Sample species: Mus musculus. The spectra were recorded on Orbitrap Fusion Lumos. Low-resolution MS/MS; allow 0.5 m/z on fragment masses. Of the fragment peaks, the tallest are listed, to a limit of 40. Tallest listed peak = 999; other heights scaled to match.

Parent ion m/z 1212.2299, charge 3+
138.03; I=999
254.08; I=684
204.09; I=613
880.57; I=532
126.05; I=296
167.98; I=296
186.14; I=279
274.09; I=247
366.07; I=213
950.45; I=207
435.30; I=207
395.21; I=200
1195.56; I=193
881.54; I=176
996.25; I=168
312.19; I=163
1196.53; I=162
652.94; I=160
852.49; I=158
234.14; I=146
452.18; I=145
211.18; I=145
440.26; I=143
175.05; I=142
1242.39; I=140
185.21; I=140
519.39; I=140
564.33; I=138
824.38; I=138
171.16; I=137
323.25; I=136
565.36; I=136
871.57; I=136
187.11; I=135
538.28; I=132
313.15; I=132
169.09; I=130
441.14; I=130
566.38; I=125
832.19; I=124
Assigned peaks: none made
Top hit: not identified